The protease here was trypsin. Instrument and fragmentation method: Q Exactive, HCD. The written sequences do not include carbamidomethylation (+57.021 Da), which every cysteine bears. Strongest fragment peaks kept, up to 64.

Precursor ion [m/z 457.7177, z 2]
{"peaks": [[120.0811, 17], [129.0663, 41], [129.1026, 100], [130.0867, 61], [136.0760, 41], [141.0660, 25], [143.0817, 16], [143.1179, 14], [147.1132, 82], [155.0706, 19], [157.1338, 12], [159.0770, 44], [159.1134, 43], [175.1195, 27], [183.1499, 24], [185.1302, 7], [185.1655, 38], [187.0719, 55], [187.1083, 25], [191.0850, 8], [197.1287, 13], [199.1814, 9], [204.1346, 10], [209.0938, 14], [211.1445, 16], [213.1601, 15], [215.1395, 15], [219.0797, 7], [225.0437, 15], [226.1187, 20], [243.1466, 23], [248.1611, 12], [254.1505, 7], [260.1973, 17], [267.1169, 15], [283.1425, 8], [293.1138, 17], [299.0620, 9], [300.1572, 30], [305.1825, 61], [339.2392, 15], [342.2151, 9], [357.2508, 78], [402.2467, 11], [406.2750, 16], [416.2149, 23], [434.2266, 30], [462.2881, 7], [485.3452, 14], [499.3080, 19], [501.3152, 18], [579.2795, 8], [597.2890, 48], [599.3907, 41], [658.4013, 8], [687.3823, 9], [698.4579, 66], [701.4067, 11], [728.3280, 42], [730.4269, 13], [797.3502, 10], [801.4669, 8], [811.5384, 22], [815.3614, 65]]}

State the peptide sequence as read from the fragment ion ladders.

A precursor at m/z 457.7177 with charge 2+ means a neutral mass of 913.421 Da.

We read the y series from the C-terminus, starting from water plus a proton (19.018):
y1 147.1132: +128.0954 = K
y2 248.1611: +101.0479 = T
y3 305.1825: +57.0214 = G
y4 434.2266: +129.0441 = E
y5 597.2890: +163.0624 = Y
y6 728.3280: +131.0390 = M
y7 815.3614: +87.0334 = S
Mass difference, last y ion to MH+: 99.07 = V

Matched to VSMYEGTK, 913.422 Da calc.

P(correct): 99%
Fragment matches: 129.10 y1-H2O, 147.11 y1, 815.36 y7, 305.18 y3, 130.09 y1-NH3, 597.29 y5, 159.11 a2, 728.33 y6, 136.08 Imm-Y, 434.23 y4, 187.11 b2, 416.21 y4-H2O, 248.16 y2, 797.35 y7-H2O, 579.28 y5-H2O